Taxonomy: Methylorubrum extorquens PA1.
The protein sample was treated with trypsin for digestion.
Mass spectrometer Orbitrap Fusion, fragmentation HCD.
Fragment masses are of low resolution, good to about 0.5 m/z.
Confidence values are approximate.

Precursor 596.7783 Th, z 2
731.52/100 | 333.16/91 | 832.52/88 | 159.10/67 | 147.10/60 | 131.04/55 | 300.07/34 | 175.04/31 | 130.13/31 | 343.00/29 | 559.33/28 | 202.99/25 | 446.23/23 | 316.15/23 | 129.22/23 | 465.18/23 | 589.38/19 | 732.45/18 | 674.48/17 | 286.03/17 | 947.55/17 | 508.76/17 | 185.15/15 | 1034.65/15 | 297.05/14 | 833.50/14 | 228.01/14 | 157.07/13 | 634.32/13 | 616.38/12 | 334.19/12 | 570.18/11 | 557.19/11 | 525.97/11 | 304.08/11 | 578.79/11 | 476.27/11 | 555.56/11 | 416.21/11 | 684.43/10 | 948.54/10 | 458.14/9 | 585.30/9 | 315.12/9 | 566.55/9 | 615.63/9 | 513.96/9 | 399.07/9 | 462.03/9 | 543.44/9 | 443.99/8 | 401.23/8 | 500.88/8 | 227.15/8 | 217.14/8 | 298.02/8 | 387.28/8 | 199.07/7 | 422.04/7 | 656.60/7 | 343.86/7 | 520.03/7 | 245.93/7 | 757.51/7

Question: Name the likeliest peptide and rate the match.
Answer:
  [Carbamyl]-DSDTGDLLWK (confidence 90%)

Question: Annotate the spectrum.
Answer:
- 731.52: y6
- 333.16: y2 or a3
- 832.52: y7
- 147.10: y1
- 131.04: a1
- 130.13: y1-NH3
- 343.00: b3-H2O
- 559.33: y4
- 446.23: y3
- 316.15: y2-NH3
- 129.22: y1-H2O
- 732.45: y6 isotope
- 674.48: y5
- 947.55: y8
- 1034.65: y9
- 833.50: y7 isotope
- 228.01: b2-H2O
- 634.32: b6
- 616.38: b6-H2O
- 948.54: y8 isotope
- 462.03: b4
- 656.60: y5-H2O
- 245.93: b2

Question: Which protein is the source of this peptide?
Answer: Methanol dehydrogenase, alpha subunit (mxaF, A0A1P8QPB7), residues 527 to 536 (other genes whose proteins hold it: 1).

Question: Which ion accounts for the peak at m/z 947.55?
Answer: mz=947.55; ion=y8; description=the last 8 residues (DTGDLLWK), charge 1+

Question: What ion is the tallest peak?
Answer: m/z 731.52 is due to y6, that is, the last 6 residues (GDLLWK), charge 1+.